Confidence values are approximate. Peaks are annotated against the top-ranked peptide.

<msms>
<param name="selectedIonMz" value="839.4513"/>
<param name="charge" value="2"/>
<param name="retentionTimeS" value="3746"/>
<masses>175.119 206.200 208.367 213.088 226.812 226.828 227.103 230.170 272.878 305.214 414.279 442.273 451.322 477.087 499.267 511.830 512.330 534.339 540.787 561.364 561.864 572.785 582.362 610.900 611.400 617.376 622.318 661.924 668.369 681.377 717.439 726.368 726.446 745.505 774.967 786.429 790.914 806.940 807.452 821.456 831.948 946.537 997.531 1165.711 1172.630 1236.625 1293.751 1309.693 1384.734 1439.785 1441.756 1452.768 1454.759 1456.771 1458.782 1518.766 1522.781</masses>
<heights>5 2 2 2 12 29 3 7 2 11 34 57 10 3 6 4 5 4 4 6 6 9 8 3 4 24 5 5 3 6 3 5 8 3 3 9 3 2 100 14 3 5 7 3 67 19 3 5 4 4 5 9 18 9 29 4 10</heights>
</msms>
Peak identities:
175.119: y1
534.339: y4
681.377: y5
1236.625: y10
442.273: b1
668.369: b3
997.531: b6
499.267: b6^2
572.785: b7^2
622.318: b8^2
617.376: y5-CH4SO
946.537: y8-CH4SO
1172.630: y10-CH4SO
1439.785: b10-CH4SO
414.279: a1
807.452: prec-CH4SO^2
305.214: tag ion
Match: [TMTpro]-HPELTDM[Oxidation]VIFR (0.99)
Formula: C69[13C]7H121N17[15N]2O21S | Calculated monoisotopic mass: 1676.8881 Da | Error: -0.0 ppm | Matched intensity: 58% | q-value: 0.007 | Precursor neutral mass: 1676.888 Da

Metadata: The proteins were cleaved with trypsin. Analysis was carried out on Orbitrap Fusion Lumos.